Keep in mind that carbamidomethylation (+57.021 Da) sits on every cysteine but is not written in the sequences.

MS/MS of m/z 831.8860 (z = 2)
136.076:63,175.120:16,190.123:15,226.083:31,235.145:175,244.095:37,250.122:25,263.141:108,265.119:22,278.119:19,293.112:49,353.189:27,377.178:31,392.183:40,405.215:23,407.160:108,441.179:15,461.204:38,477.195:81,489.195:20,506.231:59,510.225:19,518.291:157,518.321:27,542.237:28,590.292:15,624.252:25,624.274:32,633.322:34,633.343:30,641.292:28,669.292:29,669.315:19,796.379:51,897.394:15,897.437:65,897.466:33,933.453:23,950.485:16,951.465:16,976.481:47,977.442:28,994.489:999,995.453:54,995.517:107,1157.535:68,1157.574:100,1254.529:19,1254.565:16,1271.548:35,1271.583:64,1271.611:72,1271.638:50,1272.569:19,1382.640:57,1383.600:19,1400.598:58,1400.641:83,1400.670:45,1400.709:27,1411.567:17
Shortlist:
1) VYENYPTYDLTER - 99%
Modified residues: none
Elemental formula: C75H107N17O26
Calculated monoisotopic mass: 1661.7573 Da
Error: +0.1 ppm
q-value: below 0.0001
Measured neutral mass: 1661.757 Da
Matched peaks: 175.12 [y1+]; 405.22 [y3+]; 518.29 [y4+]; 633.32 [y5+]; 796.38 [y6+]; 897.44 [y7+]; 994.49 [y8+]; 1157.54 [y9+]; 1271.58 [y10+]; 1400.64 [y11+]; 263.14 [b2+]; 392.18 [b3+]; 506.23 [b4+]; 669.29 [b5+]; 976.48 [y8-H2O+]; 1254.57 [y10-NH3+]; 1382.64 [y11-H2O+]; 1383.60 [y11-NH3+]; 489.20 [b4-NH3+]; 235.15 [a2+]; 641.29 [a5+]; 226.08 [internal-EN-H2O]; 244.10 [internal-EN]; 265.12 [internal-TY]; 293.11 [internal-YE]; 407.16 [internal-YEN]; 136.08 [immonium Y]

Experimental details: The biological material was derived from Homo sapiens. Deep single-shot proteome profiling of a human induced pluripotent stem cell line using a two-meter monolithic silica C18 capillary column without prefractionation. There are no experimental groups; runs appear to be repeated analyses of three samples. Proteolysis: trypsin. Instrument = TripleTOF 5600.